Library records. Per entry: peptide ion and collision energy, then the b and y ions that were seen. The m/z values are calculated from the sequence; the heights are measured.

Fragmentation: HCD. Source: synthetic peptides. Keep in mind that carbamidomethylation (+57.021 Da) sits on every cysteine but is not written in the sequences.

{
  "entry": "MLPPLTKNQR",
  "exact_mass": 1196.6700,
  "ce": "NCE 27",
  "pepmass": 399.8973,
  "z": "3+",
  "ms2": {"477.280": [1000, "y8^2+"], "428.754": [410, "y7^2+"], "856.500": [120, "y7"], "646.363": [80, "y5"], "245.132": [60, "b2"], "759.447": [50, "y6"], "380.227": [30, "y6^2+"], "417.220": [30, "y3"], "175.119": [20, "y1"], "533.822": [20, "y9^2+"], "545.315": [20, "y4"]}
}

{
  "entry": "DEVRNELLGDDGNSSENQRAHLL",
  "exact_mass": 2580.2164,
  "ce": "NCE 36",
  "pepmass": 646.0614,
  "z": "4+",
  "ms2": {"743.332": [1000, "b6"], "856.416": [730, "b7"], "806.869": [410, "y15^2+"], "245.077": [250, "b2"], "372.170": [240, "b6^2+"], "663.331": [230, "y12^2+"], "720.845": [180, "y13^2+"], "577.799": [140, "y10^2+"], "778.358": [130, "y14^2+"], "863.411": [120, "y16^2+"], "132.102": [110, "y1"], "245.186": [110, "y2"], "382.245": [100, "y3"], "614.289": [90, "b5"], "851.485": [90, "y7"], "969.500": [90, "b8"], "500.246": [70, "b4"], "1067.559": [70, "y9"], "609.383": [60, "y5"], "1154.591": [60, "y10"], "428.712": [50, "b7^2+"], "534.283": [50, "y9^2+"], "634.821": [50, "y11^2+"], "737.442": [50, "y6"], "980.527": [50, "y8"], "453.282": [40, "y4"], "307.648": [20, "b5^2+"], "344.145": [20, "b3"], "426.246": [20, "y7^2+"], "490.767": [20, "y8^2+"], "779.723": [20, "y21^3+"], "1026.521": [20, "b9"], "1268.634": [20, "y11"]}
}

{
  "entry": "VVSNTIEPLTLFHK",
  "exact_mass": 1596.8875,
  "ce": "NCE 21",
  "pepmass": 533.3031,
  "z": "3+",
  "ms2": {"700.383": [1000, "y12^2+"], "199.144": [460, "b2"], "428.258": [130, "y7^2+"], "855.509": [110, "y7"], "749.917": [100, "y13^2+"], "599.845": [60, "y10^2+"], "984.551": [60, "y8"], "656.867": [50, "y11^2+"], "501.267": [40, "b5"], "549.321": [40, "y9^2+"], "286.176": [30, "b3"], "645.372": [30, "y5"], "431.240": [20, "y3"], "492.779": [20, "y8^2+"], "544.324": [20, "y4"], "147.113": [10, "y1"], "284.172": [10, "y2"], "614.351": [10, "b6"], "743.393": [10, "b7"], "1097.635": [10, "y9"]}
}

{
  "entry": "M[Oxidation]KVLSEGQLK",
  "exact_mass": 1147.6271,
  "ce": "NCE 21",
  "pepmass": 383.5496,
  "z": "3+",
  "ms2": {"445.277": [1000, "y4"], "574.320": [490, "y5"], "661.352": [450, "y6"], "375.206": [320, "b3"], "575.322": [230, "b5"], "488.290": [220, "b4"], "331.179": [160, "y6^2+"], "147.113": [120, "y1"], "260.197": [110, "y2"], "276.138": [80, "b2"], "288.165": [80, "b5^2+"], "501.303": [70, "y9^2+"], "352.686": [40, "b6^2+"], "223.142": [30, "y4^2+"], "287.663": [30, "y5^2+"], "388.255": [30, "y3"], "244.649": [20, "b4^2+"], "387.721": [20, "y7^2+"], "774.436": [20, "y7"]}
}

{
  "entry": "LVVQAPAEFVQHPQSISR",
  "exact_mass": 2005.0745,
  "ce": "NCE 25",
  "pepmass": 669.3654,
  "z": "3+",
  "ms2": {"748.386": [1000, "y13^2+"], "783.905": [560, "y14^2+"], "897.468": [320, "y16^2+"], "213.160": [210, "b2"], "847.934": [200, "y15^2+"], "687.378": [90, "y6"], "511.324": [60, "b5"], "312.228": [50, "b3"], "824.437": [40, "y7"], "952.496": [40, "y8"], "440.287": [30, "b4"], "599.820": [30, "y10^2+"], "664.341": [30, "y11^2+"], "699.860": [30, "y12^2+"], "947.003": [20, "y17^2+"], "1051.564": [20, "y9"], "1198.633": [20, "y10"], "1495.765": [20, "y13"], "526.286": [10, "y9^2+"]}
}